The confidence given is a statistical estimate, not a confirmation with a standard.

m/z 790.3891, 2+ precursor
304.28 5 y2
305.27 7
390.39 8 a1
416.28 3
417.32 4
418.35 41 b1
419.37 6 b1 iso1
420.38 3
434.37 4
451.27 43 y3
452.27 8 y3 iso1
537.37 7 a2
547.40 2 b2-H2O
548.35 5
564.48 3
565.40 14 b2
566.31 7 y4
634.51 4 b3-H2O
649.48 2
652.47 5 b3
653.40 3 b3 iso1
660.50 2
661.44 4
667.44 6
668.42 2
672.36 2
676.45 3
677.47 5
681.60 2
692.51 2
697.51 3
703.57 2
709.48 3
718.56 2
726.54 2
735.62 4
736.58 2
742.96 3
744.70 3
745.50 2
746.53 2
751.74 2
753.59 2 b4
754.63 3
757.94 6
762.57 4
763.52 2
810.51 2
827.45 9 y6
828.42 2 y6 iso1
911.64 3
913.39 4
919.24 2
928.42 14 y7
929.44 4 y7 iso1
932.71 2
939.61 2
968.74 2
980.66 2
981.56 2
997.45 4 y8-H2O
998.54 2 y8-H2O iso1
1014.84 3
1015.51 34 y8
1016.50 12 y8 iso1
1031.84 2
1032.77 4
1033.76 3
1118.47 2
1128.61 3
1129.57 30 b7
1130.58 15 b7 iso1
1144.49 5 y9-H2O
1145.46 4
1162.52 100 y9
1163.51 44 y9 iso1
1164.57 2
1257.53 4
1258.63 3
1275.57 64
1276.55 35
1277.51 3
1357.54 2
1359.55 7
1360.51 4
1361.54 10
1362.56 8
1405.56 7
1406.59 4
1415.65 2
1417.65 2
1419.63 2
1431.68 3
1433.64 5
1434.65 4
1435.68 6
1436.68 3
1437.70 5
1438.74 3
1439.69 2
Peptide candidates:
#1 (+304.21)-IFSTC(+57.02)TDFER (firm, 99%)
Mods: an iTRAQ 8-plex tag on the N-terminus and carbamidomethylation on C5
Chemical formula: C62[13C]7H106N17[15N]O22S
Monoisotopic mass: 1578.7655 Da
Backbone bonds with an ion: 7 of 9
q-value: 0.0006
Measured neutral mass: 1578.764 Da
Residues the ladder does not order: C5-T6, E9-R10

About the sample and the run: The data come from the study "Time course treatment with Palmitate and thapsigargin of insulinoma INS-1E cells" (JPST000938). Sampled organism(s): Rattus rattus. Experimental condition: material: INS-1E insulinoma cells; strain: INS-1E. Digestion of the proteins employed trypsin. Acquisition: CID on LTQ Orbitrap Velos. Fragment masses are of low resolution, good to about 0.5 m/z.